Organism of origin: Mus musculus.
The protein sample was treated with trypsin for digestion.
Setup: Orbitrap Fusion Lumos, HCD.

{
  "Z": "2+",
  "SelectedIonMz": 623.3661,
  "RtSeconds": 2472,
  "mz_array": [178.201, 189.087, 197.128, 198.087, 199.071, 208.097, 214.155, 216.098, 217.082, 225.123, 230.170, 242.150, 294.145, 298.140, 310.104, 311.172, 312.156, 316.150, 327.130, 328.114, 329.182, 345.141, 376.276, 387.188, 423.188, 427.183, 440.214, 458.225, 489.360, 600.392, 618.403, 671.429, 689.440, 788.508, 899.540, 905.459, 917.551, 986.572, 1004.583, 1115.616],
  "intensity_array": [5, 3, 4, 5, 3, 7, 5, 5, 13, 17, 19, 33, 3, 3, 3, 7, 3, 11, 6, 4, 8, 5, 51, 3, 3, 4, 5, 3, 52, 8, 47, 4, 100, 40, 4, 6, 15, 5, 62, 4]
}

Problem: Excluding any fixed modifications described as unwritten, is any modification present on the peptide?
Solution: Yes, namely a TMT 6/10/11-plex tag on K9.

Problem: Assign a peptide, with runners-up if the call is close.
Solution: LQSEVAELK[TMT6plex] (99%)

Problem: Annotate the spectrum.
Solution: y4 689.440 | y7 1004.583 | y2 489.360 | y1 376.276 | y3 618.403 | y5 788.508 | b2 242.150 | cleaved tag 230.170 | b2-17 225.123 | y6 917.551 | SE internal 217.082 | SEV internal 316.150 | b3 329.182 | y3-18 600.392 | b3-18 311.172 | QSE-18 internal 327.130 | y7-18 986.572 | a2 214.155 | b4-18 440.214 | QSE internal 345.141 | QS internal 216.098 | QS-18 internal 198.087 | y4-18 671.429 | y8-17 1115.616 | y6-18 899.540 | b4 458.225 | SE-28 internal 189.087 | SEVA internal 387.188 | SEV-18 internal 298.140 | b3-17 312.156 | SE-18 internal 199.071